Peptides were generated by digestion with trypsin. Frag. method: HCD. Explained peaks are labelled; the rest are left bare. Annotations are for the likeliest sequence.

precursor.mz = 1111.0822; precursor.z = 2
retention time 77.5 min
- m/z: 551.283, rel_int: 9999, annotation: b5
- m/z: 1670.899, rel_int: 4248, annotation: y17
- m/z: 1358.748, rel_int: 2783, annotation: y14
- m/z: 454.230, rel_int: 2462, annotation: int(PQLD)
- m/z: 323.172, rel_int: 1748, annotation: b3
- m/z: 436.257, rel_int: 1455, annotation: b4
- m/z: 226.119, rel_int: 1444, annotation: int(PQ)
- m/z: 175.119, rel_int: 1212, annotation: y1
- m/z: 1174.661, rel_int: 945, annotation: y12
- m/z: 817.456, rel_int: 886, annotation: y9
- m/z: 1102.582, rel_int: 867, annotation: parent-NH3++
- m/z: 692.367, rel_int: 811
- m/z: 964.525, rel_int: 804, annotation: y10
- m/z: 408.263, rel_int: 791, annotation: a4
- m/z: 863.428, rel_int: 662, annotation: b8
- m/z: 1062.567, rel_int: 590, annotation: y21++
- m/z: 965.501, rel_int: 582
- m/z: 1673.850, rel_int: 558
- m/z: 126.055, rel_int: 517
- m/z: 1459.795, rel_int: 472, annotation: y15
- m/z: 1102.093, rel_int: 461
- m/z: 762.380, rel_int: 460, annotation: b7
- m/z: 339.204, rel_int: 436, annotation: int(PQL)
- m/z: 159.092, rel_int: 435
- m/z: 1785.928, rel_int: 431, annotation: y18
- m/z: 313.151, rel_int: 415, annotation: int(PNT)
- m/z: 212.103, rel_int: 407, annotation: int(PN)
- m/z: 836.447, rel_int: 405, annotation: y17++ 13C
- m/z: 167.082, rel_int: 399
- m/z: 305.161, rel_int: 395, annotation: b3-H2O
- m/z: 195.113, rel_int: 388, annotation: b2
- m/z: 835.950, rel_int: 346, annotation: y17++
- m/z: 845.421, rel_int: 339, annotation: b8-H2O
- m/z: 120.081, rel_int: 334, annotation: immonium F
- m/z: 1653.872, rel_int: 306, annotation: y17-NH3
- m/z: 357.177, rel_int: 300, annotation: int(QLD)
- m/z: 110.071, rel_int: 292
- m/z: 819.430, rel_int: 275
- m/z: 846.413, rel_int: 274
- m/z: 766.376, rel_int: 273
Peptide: PPQLDPNTPSPIFGGSTGGLLR
Confidence in the match: high, 99%
Runners-up: nothing close
Modified residues: none
Matched intensity: 88%
Bonds covered: 11 of 21
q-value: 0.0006
Cleavage: one end was not made by the enzyme